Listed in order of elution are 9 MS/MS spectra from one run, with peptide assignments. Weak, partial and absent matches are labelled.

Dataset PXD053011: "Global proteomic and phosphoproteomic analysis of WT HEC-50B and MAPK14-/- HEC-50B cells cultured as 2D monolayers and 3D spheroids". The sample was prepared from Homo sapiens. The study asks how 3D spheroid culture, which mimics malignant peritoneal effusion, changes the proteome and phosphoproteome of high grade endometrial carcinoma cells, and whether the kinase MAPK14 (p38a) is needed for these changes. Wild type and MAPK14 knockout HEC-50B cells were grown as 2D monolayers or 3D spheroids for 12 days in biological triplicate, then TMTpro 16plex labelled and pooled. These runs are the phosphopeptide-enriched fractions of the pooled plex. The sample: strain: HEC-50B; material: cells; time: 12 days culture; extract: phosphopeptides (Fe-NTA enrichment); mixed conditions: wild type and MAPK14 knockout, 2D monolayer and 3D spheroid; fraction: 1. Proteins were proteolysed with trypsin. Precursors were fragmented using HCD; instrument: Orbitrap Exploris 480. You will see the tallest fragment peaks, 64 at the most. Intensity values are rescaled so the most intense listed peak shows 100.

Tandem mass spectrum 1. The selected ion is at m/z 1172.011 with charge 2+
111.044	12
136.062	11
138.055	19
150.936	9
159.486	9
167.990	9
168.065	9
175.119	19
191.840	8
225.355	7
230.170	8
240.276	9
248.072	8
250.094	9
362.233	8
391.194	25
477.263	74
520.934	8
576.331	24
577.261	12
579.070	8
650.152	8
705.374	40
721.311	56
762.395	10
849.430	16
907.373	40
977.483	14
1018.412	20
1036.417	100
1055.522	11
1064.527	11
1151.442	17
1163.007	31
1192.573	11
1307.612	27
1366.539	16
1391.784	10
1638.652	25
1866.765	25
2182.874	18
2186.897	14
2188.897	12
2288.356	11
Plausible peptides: {"[+304.2071]-GDVEGSQSQDEGEGSGESER": "99%"}
Formula: C84[13C]7H144N26[15N]2O44
Theoretical neutral mass: 2342.0067 Da
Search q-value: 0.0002
Protein's organism: Homo sapiens
Fragment assignments: 1036.417 -> y10, 477.263 -> b2, 721.311 -> y7, 705.374 -> b4, 907.373 -> y9, 1163.007 -> prec-H2O++, 1307.612 -> b10, 1638.652 -> y16, 1866.765 -> y18, 391.194 -> y3, 576.331 -> b3, 1018.412 -> y10-H2O, 175.119 -> y1, 1151.442 -> y11, 1366.539 -> y13, 849.430 -> b6, 977.483 -> b7, 577.261 -> y5, 1064.527 -> b8, 1192.573 -> b9, 762.395 -> b5, 362.233 -> b1

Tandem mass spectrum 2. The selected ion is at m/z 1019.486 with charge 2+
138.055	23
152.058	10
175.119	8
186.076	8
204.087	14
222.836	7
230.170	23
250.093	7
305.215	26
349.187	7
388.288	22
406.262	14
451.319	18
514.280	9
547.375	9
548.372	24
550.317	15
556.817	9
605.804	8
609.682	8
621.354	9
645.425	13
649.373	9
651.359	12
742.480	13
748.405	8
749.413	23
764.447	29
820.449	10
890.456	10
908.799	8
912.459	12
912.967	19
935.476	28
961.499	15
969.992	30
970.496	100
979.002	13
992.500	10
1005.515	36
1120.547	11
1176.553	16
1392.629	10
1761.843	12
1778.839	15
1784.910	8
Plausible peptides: {"[+304.2071]-TGSAQADGS[+79.9663]DSEK[+304.2071]P": "98%"}
Formula: C68[13C]14H135N18[15N]4O35P
Theoretical neutral mass: 2036.9549 Da
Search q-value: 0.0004
Protein's organism: Homo sapiens
Fragment assignments: 970.496 -> prec-H3PO4++, 1005.515 -> y7-H3PO4, 764.447 -> y4, 935.476 -> b7, 305.215 -> whole tag, 548.372 -> y2, 749.413 -> b5, 912.967 -> b13-H3PO4++, 1176.553 -> b10-H3PO4, 550.317 -> b3, 406.262 -> b1, 1120.547 -> y8-H3PO4, 820.449 -> b6, 1392.629 -> b12-H3PO4, 992.500 -> b8, 621.354 -> b4

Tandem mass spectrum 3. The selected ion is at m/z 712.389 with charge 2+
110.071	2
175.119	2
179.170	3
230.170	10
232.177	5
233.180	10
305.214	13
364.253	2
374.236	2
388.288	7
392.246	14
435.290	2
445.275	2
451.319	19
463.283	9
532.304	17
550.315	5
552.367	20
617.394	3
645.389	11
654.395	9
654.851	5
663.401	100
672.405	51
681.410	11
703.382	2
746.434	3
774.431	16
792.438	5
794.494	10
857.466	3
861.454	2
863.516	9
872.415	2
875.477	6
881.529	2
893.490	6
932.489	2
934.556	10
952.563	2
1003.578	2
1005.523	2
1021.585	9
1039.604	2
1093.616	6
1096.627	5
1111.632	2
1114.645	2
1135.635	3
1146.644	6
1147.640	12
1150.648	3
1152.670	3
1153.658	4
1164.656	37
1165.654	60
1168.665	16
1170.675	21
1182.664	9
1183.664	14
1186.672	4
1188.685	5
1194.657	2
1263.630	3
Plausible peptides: {"[+304.2071]-SAS[+79.9663]LETK[+304.2071]": "98%"}
Formula: C46[13C]14H105N10[15N]4O22P
Theoretical neutral mass: 1422.7617 Da
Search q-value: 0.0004
Protein's organism: Homo sapiens
Fragment assignments: 663.401 -> prec-H3PO4++, 552.367 -> y2, 451.319 -> y1, 532.304 -> b3-H3PO4, 774.431 -> b5-H3PO4, 392.246 -> b1, 305.214 -> whole tag, 645.389 -> b4-H3PO4, 681.410 -> y3, 794.494 -> y4, 934.556 -> y6-H3PO4, 463.283 -> b2, 863.516 -> y5-H3PO4, 875.477 -> b6-H3PO4, 435.290 -> a2, 703.382 -> prec-H2O++, 364.253 -> a1, 445.275 -> b2-H2O, 872.415 -> b5

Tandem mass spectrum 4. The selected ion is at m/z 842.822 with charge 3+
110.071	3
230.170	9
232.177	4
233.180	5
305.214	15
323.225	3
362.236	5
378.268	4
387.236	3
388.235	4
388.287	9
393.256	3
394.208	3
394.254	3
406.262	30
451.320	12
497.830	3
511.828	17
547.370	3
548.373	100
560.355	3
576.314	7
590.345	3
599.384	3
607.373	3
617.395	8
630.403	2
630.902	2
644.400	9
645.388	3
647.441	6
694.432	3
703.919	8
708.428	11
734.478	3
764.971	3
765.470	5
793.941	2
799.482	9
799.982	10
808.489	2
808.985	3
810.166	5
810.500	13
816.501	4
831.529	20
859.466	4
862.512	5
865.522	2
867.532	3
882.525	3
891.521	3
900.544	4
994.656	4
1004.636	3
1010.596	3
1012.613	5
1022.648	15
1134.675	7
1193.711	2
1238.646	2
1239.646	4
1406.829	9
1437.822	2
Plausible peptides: {"[+304.2071]-TPSK[+304.2071]PPAQLS[+79.9663]PSVPK[+304.2071]": "99%"}
Formula: C93[13C]21H192N21[15N]6O33P
Theoretical neutral mass: 2525.4440 Da
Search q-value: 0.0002
Protein's organism: Homo sapiens
Fragment assignments: 548.373 -> y2, 406.262 -> b1, 831.529 -> y5, 511.828 -> b4++, 305.214 -> whole tag, 1022.648 -> b4, 810.500 -> prec-H3PO4+++ isotope, 451.320 -> y1, 708.428 -> b8++, 799.982 -> b10-H3PO4++ isotope, 799.482 -> b10-H3PO4++, 644.400 -> b7++, 1406.829 -> y11-H3PO4, 617.395 -> int. PSK[+304.2071], 703.919 -> y11-H3PO4++, 647.441 -> y3, 810.166 -> prec-H3PO4+++, 765.470 -> b9++ isotope, 378.268 -> a1, 900.544 -> y6-H3PO4, 994.656 -> a4, 590.345 -> b3, 394.208 -> int. PPAQ, 891.521 -> b12-H3PO4++, 734.478 -> y4, 560.355 -> b5++, 764.971 -> b9++, 1004.636 -> b4-H2O, 599.384 -> int. PSK[+304.2071]-H2O

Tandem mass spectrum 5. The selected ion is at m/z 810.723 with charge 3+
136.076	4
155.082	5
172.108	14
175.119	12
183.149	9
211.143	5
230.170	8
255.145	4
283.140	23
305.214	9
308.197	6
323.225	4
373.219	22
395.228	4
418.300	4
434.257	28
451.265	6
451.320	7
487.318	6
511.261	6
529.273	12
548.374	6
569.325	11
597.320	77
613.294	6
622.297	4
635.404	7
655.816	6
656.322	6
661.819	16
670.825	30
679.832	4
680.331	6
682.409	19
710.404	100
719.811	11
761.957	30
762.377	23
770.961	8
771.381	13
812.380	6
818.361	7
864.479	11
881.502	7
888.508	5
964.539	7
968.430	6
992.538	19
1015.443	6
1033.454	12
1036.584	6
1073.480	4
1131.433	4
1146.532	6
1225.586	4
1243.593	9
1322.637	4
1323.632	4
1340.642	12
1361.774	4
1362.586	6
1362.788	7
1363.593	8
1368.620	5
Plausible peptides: {"[+304.2071]-EYIPGQPPLSQSSDSS[+79.9663]PTR": "75%", "[+304.2071]-EYIPGQPPLSQSSDS[+79.9663]SPTR": "15%"}
Protein's organism: Homo sapiens
Fragment assignments (best match): 710.404 -> b3, 597.320 -> b2, 670.825 -> y13-H3PO4++, 434.257 -> b1, 283.140 -> int. PGQ, 373.219 -> y3, 992.538 -> b6, 682.409 -> a3, 1033.454 -> y10-H3PO4, 175.119 -> y1, 529.273 -> y5-H3PO4, 1340.642 -> y13-H3PO4, 864.479 -> b5, 719.811 -> y13++, 569.325 -> a2, 1243.593 -> y12-H3PO4, 183.149 -> int. IP-CO, 305.214 -> whole tag, 964.539 -> a6, 818.361 -> y8-H3PO4, 1146.532 -> y11-H3PO4, 308.197 -> int. PPL, 211.143 -> int. IP, 155.082 -> int. PG, 395.228 -> int. PPLS, 1131.433 -> y10, 622.297 -> y12-H3PO4++, 136.076 -> immonium Y

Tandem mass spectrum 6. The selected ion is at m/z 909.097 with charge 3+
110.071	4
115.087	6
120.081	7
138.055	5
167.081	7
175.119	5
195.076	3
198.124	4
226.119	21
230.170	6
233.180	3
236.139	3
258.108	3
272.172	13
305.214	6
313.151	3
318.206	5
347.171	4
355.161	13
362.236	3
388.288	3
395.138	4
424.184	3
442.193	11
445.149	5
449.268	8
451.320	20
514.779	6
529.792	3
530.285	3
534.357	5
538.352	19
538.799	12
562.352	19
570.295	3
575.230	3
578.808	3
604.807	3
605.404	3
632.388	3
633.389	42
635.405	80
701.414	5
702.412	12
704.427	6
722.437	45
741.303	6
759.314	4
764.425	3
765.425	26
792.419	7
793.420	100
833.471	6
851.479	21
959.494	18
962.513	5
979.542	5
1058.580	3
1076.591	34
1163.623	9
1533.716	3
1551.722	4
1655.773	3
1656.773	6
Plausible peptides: {"[+304.2071]-GSLAC[+57.0215]PS[+79.9663]PTC[+57.0215]FSPQESPSK[+304.2071]": "95%"}
Formula: C101[13C]14H184N25[15N]4O40PS2
Theoretical neutral mass: 2724.2786 Da
Protein's organism: Homo sapiens
Fragment assignments: 793.420 -> b5, 635.405 -> y3, 722.437 -> y4, 633.389 -> b4, 1076.591 -> y7, 765.425 -> a5, 226.119 -> int. PQ, 851.479 -> y5, 451.320 -> y1, 538.352 -> y2, 562.352 -> b3, 959.494 -> b7-H3PO4, 355.161 -> int. PQE, 538.799 -> y7++, 442.193 -> int. SPQE, 1163.623 -> y8, 449.268 -> b2, 120.081 -> immonium F, 305.214 -> whole tag, 833.471 -> y5-H2O, 704.427 -> y4-H2O, 962.513 -> y6-NH3, 534.357 -> a3, 318.206 -> y3++, 979.542 -> y6, 198.124 -> int. PQ-CO, 1551.722 -> b12-H3PO4, 395.138 -> int. C[+57.0215]FS, 313.151 -> int. SPQ, 362.236 -> b1, 1058.580 -> y7-H2O, 530.285 -> y7-NH3++, 529.792 -> y7-H2O++, 258.108 -> int. QE

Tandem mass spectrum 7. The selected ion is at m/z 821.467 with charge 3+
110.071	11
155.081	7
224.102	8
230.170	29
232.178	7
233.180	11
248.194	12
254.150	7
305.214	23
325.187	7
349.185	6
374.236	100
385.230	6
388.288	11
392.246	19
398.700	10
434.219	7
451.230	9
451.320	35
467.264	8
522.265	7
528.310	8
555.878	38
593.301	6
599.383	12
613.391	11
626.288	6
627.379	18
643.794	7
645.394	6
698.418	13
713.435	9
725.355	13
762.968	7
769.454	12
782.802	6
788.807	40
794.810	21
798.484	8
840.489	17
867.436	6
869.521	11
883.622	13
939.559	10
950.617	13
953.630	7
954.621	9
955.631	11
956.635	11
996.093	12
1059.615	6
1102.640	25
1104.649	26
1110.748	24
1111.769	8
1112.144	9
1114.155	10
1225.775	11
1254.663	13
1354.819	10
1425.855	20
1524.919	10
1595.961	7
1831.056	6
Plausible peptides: {"[+304.2071]-S[+79.9663]PGVAAAVAEDGGLK[+304.2071]K[+304.2071]": "99%"}
Formula: C87[13C]21H184N21[15N]6O34P
Theoretical neutral mass: 2461.3763 Da
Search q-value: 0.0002
Protein's organism: Homo sapiens
Fragment assignments: 788.807 -> prec-H3PO4+++, 555.878 -> y5++, 451.320 -> y1, 1110.748 -> y5, 305.214 -> whole tag, 1425.855 -> y8, 627.379 -> b4-H3PO4, 840.489 -> b7-H3PO4, 725.355 -> b4, 883.622 -> y2, 698.418 -> b5-H3PO4, 1254.663 -> b11-H3PO4, 996.093 -> y15++, 769.454 -> b6-H3PO4, 1225.775 -> y6, 613.391 -> y6++, 869.521 -> y12++, 1354.819 -> y7, 939.559 -> b8-H3PO4, 1524.919 -> y9, 713.435 -> y8++, 798.484 -> y10++, 528.310 -> b3-H3PO4, 467.264 -> int. PGVAAA, 762.968 -> y9++, 325.187 -> int. PGVA, 1595.961 -> y10, 155.081 -> int. PG, 254.150 -> int. PGV, 626.288 -> b3, 867.436 -> b6

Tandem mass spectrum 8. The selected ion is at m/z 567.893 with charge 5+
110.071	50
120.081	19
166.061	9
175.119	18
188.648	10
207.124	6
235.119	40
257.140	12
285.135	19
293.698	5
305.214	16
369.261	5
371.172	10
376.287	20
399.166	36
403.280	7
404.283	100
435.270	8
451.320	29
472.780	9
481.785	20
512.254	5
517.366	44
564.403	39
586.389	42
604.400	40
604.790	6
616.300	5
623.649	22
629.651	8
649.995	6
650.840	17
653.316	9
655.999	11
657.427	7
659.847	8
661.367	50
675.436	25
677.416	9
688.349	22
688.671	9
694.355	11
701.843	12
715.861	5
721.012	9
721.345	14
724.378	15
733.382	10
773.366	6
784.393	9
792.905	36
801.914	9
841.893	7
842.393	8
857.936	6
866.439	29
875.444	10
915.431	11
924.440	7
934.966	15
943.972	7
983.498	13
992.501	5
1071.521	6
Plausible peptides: {"[+304.2071]-VLSAPPHFHFGQTNRT[+79.9663]PEFLR": "85%", "[+304.2071]-VLSAPPHFHFGQT[+79.9663]NRTPEFLR": "10%"}
Formula: C121[13C]7H193N34[15N]2O35P
Theoretical neutral mass: 2834.4342 Da
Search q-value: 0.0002
Protein's organism: Homo sapiens
Fragment assignments (best match): 404.283 -> b1, 110.071 -> immonium H, 661.367 -> y5, 517.366 -> b2, 586.389 -> b3-H2O, 235.119 -> int. PH, 604.400 -> b3, 792.905 -> y13-H3PO4++, 866.439 -> y14-H3PO4++, 675.436 -> b4, 376.287 -> a1, 285.135 -> int. HF, 120.081 -> immonium F, 175.119 -> y1, 650.840 -> y11-H3PO4++, 305.214 -> whole tag, 724.378 -> y12-H3PO4++, 934.966 -> y15-H3PO4++, 721.345 -> y17+++ isotope, 983.498 -> y16-H3PO4++, 257.140 -> int. HF-CO, 915.431 -> y14++, 721.012 -> y17+++, 842.393 -> y13++ isotope, 435.270 -> y3, 657.427 -> b4-H2O, 841.893 -> y13++, 773.366 -> y12++, 207.124 -> int. PH-CO, 616.300 -> int. PPHFH

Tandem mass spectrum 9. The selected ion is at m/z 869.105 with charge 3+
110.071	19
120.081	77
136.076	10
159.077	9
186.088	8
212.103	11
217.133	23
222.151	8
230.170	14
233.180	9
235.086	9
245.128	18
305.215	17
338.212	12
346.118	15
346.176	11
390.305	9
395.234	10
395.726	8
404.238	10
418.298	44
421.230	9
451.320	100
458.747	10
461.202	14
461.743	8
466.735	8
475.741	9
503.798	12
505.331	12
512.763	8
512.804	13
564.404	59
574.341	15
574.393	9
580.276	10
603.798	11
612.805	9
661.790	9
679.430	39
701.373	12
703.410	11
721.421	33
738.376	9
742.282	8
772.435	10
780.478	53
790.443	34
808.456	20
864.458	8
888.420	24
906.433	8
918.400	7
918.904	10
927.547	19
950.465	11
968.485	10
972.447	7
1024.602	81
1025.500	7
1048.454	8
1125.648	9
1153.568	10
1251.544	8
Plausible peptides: {"[+304.2071]-LSS[+79.9663]FSC[+57.0215]GQASATPFTDIK[+304.2071]": "85%", "other": "15%"}
Formula: C99[13C]14H180N23[15N]4O38PS
Theoretical neutral mass: 2604.2792 Da
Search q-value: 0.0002
Protein's organism: Homo sapiens
Fragment assignments: 451.320 -> y1, 1024.602 -> y6, 120.081 -> immonium F, 564.404 -> y2, 780.478 -> y4, 418.298 -> b1, 679.430 -> y3, 721.421 -> b4-H3PO4, 888.420 -> b5-H2O, 217.133 -> int. PF-CO, 808.456 -> b5-H3PO4, 927.547 -> y5, 245.128 -> int. PF, 305.215 -> whole tag, 346.118 -> int. C[+57.0215]GQ, 461.202 -> int. PFTD, 512.804 -> y6++, 505.331 -> b2, 503.798 -> y6-H2O++, 346.176 -> int. TPF, 968.485 -> b6-H3PO4, 1153.568 -> b8-H3PO4, 159.077 -> int. AS, 390.305 -> a1, 1125.648 -> y7, 186.088 -> int. GQ, 1048.454 -> b6-H2O, 1251.544 -> b8, 906.433 -> b5, 1025.500 -> b7-H3PO4